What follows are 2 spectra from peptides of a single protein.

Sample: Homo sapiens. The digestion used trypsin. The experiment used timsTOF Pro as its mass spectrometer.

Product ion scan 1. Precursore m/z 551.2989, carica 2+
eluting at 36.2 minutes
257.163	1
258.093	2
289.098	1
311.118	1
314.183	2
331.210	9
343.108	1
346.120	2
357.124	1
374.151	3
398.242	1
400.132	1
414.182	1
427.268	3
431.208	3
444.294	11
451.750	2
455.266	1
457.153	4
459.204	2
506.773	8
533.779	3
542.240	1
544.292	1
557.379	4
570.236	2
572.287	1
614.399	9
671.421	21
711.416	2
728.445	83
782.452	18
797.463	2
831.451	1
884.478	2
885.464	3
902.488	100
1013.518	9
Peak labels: {"y(3)": 331.210, "y(4)": 444.294, "y(5)": 557.379, "y(6)": 614.399, "y(7)": 671.421, "y(8)": 728.445, "y(9)": 902.488, "y(9)²⁺": 451.750, "b(3)": 374.151, "y(2)-NH3": 257.163, "y(3)-NH3": 314.183, "y(4)-NH3": 427.268, "y(8)-NH3": 711.416, "y(9)-NH3": 885.464, "y(10)-NH3": 1013.518, "b(3)-NH3": 357.124, "internal-C(pam)GG": 289.098, "internal-C(pam)GGG": 346.120}
Ranking:
1. AQC(pam)GGGLLGVR - 99%

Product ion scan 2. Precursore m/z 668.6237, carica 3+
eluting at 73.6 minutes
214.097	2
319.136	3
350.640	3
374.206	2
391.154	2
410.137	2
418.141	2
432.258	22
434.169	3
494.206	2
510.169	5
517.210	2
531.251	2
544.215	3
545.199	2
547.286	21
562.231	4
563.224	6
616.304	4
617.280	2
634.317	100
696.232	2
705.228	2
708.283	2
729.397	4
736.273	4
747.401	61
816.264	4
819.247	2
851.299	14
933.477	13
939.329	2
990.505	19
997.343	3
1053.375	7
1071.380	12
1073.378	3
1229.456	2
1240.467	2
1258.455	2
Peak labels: {"y(4)": 432.258, "y(5)": 547.286, "y(6)": 634.317, "y(7)": 747.401, "y(7)²⁺": 374.206, "y(8)": 933.477, "y(9)": 990.505, "b(3)": 319.136, "b(4)": 434.169, "b(5)": 562.231, "b(6)": 736.273, "b(7)": 851.299, "b(9)": 1071.380, "y(6)-H2O": 616.304, "y(7)-H2O": 729.397, "b(5)-H2O": 544.215, "b(5)-NH3": 545.199, "b(8)-NH3": 997.343, "b(9)-H2O": 1053.375, "a(6)": 708.283, "internal-DQC(pam)": 418.141, "internal-C(pam)DYG": 510.169}
Ranking:
1. NGFDQC(pam)DYGWLSDASVR - 99%

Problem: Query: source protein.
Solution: Versican core protein (VCAN, P13611).